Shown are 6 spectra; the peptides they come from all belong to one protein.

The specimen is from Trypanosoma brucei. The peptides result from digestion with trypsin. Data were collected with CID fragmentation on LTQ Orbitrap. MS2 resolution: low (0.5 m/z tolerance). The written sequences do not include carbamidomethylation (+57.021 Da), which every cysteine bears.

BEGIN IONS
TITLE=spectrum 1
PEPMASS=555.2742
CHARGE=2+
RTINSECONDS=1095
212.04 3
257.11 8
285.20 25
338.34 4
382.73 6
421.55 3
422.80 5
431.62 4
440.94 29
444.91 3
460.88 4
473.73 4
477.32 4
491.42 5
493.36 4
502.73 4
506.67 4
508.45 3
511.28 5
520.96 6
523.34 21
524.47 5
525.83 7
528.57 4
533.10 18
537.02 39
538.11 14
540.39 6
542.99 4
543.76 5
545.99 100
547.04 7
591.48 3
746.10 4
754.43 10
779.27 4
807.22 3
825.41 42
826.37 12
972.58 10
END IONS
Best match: HFAYGNATTK [0.98]
Fragment annotation:
* 591.48 = y6
* 754.43 = y7
* 825.41 = y8
* 972.58 = y9
* 285.20 = b2
* 338.34 = b3-18
* 257.11 = a2
* 491.42 = a4
* 545.99 = prec-18(2+)
* 826.37 = y8 iso1

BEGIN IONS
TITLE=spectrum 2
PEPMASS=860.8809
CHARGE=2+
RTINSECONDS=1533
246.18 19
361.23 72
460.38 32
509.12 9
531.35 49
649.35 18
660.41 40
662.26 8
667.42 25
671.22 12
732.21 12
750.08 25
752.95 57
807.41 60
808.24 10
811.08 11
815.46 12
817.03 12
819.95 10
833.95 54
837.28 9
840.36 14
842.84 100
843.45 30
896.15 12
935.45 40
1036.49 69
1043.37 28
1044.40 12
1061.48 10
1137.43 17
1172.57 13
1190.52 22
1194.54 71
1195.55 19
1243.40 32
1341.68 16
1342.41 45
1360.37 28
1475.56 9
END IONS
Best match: ESYM[Oxidation]GTTQFEAVDAR [0.99]
Fragment annotation:
* 246.18 = y2
* 361.23 = y3
* 460.38 = y4
* 531.35 = y5
* 660.41 = y6
* 807.41 = y7
* 935.45 = y8
* 1036.49 = y9
* 1137.43 = y10
* 1194.54 = y11
* 1341.68 = y12
* 671.22 = y12(2+)
* 752.95 = y13(2+)
* 1061.48 = b9
* 1190.52 = b10
* 1475.56 = b13
* 509.12 = b4-18
* 1043.37 = b9-18
* 1172.57 = b10-18
* 808.24 = y7 iso1
* 1195.55 = y11 iso1

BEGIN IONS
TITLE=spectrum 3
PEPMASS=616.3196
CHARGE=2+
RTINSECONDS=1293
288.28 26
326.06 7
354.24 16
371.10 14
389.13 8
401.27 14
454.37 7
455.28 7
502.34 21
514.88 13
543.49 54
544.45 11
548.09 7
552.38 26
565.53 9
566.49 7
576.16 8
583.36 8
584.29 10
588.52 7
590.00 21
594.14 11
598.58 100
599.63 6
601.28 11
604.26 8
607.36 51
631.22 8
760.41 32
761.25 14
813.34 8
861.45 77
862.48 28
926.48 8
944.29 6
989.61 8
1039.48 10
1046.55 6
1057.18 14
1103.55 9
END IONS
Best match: GAGGQTEETIIR [0.99]
Fragment annotation:
* 288.28 = y2
* 401.27 = y3
* 502.34 = y4
* 631.22 = y5
* 760.41 = y6
* 861.45 = y7
* 989.61 = y8
* 1046.55 = y9
* 1103.55 = y10
* 552.38 = y10(2+)
* 371.10 = b5
* 601.28 = b7
* 944.29 = b10
* 514.88 = y9-18(2+)
* 543.49 = y10-18(2+)
* 354.24 = b5-17
* 583.36 = b7-18
* 584.29 = b7-17
* 813.34 = b9-18
* 926.48 = b10-18
* 1039.48 = b11-18
* 607.36 = prec-18(2+)
* 761.25 = y6 iso1
* 862.48 = y7 iso1

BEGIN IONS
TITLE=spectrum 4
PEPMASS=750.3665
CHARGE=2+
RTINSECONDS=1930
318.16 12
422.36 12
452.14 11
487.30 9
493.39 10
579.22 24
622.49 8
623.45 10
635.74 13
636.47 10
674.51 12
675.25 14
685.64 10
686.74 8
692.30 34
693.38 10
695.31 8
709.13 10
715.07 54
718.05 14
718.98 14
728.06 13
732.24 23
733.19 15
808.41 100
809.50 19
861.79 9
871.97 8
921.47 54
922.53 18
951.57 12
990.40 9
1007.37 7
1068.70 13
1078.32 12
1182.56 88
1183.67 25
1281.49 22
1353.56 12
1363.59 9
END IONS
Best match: M[Oxidation]AVNFIGEEAFQK [0.99]
Fragment annotation:
* 422.36 = y3
* 493.39 = y4
* 622.49 = y5
* 808.41 = y7
* 921.47 = y8
* 1182.56 = y10
* 1281.49 = y11
* 318.16 = b3
* 579.22 = b5
* 692.30 = b6
* 1007.37 = b9
* 1353.56 = b12
* 675.25 = b6-17
* 732.24 = b7-17
* 990.40 = b9-17
* 693.38 = b6 iso1
* 809.50 = y7 iso1
* 922.53 = y8 iso1
* 1183.67 = y10 iso1

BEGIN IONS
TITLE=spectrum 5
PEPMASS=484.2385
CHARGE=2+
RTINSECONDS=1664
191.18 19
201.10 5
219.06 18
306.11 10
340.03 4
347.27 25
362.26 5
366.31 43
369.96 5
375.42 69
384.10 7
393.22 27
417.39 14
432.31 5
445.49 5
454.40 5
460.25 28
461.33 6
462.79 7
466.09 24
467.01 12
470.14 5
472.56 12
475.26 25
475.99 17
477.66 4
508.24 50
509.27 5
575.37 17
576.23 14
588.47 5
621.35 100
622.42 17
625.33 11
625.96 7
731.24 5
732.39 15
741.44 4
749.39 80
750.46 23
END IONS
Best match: AFQLDSMR [0.99]
Fragment annotation:
* 306.11 = y2
* 393.22 = y3
* 508.24 = y4
* 621.35 = y5
* 749.39 = y6
* 375.42 = y6(2+)
* 219.06 = b2
* 347.27 = b3
* 460.25 = b4
* 575.37 = b5
* 732.39 = y6-17
* 366.31 = y6-18(2+)
* 201.10 = b2-18
* 191.18 = a2
* 432.31 = a4
* 475.26 = prec-18(2+)
* 461.33 = b4 iso1
* 509.27 = y4 iso1
* 622.42 = y5 iso1
* 750.46 = y6 iso1

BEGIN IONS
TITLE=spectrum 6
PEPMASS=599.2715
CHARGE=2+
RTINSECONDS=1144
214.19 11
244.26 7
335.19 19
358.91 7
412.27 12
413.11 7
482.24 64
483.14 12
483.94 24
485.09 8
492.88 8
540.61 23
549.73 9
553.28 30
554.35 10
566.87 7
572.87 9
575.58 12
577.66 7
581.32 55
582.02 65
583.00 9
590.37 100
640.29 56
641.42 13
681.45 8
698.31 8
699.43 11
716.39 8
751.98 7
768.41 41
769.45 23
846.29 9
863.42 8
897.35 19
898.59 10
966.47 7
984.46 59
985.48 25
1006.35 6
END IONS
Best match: VNSEQSAFCR [0.99]
Fragment annotation:
* 335.19 = y2
* 482.24 = y3
* 553.28 = y4
* 640.29 = y5
* 768.41 = y6
* 897.35 = y7
* 984.46 = y8
* 492.88 = y8(2+)
* 549.73 = y9(2+)
* 214.19 = b2
* 716.39 = b7
* 863.42 = b8
* 966.47 = y8-18
* 483.94 = y8-18(2+)
* 412.27 = b4-18
* 698.31 = b7-18
* 1006.35 = b9-17
* 590.37 = prec-18(2+)
* 483.14 = y3 iso1
* 554.35 = y4 iso1
* 641.42 = y5 iso1
* 769.45 = y6 iso1
* 985.48 = y8 iso1

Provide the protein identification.
Aminopeptidase (Tb11.02.1070, Q386F5).

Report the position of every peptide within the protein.
ESYMGTTQFEAVDAR (128-142), GAGGQTEETIIR (220-231), AFQLDSMR (370-377), MAVNFIGEEAFQK (410-422), HFAYGNATTK (430-439), VNSEQSAFCR (537-546).

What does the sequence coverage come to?
Coverage by residue: 68 of 871 (8%).